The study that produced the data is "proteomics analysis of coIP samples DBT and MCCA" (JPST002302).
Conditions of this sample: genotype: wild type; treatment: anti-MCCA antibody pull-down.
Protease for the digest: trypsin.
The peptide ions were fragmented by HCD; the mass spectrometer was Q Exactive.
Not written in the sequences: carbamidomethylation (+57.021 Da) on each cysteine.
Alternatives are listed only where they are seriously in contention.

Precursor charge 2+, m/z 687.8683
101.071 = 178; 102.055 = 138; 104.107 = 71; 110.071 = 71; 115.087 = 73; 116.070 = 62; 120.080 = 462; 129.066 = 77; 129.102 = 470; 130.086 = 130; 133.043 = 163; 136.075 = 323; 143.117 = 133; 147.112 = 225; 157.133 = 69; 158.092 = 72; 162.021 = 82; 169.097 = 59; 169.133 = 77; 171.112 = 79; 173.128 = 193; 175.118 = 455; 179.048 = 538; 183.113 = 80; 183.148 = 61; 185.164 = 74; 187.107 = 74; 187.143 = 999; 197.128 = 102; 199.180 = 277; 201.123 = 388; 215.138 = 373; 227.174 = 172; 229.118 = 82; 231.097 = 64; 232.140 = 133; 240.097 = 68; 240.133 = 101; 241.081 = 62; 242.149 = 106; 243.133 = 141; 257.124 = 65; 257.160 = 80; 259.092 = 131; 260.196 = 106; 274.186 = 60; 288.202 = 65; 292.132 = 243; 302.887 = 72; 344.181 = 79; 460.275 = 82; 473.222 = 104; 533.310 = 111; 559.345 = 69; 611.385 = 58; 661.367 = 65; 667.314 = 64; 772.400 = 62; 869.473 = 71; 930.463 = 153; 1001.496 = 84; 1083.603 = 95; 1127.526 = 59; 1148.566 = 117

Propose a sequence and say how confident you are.
TIEELQQKILC
Posterior probability: 99%
Next best: nothing close

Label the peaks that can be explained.
187.143 [a2], 179.048 [y1], 215.138 [b2], 292.132 [y2], 101.071 [immonium Q], 133.043 [immonium C(cam)], 102.055 [immonium E], 533.310 [y4], 473.222 [b4], 197.128 [b2-H2O], 1083.603 [b9], 344.181 [b3], 661.367 [y5], 772.400 [y6-NH3]

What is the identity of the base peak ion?
Ion a2 is the peak at m/z 187.143: the first 2 residues (TI), charge 1+, minus CO.

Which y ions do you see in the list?
y1, y2, y4 and y5.

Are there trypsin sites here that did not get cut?
The enzyme failed to cut after K8, giving a count of 1.